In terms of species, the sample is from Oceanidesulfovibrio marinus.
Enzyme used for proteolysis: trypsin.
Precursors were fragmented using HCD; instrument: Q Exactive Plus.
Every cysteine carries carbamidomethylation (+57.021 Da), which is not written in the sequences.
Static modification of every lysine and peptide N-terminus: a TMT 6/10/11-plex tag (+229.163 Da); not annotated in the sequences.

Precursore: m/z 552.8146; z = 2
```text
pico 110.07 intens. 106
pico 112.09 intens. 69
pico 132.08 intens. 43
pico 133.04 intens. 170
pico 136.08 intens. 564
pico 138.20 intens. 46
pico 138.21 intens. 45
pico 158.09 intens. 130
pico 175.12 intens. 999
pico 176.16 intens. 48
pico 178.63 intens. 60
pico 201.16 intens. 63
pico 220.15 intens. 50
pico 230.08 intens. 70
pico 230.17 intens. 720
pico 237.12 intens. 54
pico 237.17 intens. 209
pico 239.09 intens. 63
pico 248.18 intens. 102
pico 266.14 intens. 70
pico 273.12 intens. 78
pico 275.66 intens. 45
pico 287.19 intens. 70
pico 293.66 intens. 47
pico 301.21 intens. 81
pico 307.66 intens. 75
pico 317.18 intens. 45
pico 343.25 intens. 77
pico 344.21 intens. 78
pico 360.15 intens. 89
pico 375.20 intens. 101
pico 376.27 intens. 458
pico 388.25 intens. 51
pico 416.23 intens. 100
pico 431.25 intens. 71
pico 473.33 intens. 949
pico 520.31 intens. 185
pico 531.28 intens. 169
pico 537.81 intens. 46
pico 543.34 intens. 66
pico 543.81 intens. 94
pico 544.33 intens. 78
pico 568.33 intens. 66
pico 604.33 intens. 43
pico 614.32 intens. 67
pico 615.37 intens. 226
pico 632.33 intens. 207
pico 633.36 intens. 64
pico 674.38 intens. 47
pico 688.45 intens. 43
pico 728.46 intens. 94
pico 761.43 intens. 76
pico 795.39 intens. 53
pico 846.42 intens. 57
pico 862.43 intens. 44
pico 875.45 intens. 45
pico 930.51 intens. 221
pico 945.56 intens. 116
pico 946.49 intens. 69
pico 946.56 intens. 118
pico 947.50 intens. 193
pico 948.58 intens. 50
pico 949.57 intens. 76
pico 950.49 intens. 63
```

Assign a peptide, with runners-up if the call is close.
  NSLALSDR | almost certain

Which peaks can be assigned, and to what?
y1+ +R	175.12
b1+ +N	344.21
b2+ +S	431.25
b3+ +L	544.33
b4+ +A	615.37
b7+ +LSD	930.51
y1-NH3+	158.09
y2-NH3+	273.12
y3-NH3+	360.15
y4-NH3++	237.12
precursor-H2O++	543.81
imm. R-NH3	112.09
whole tag	230.17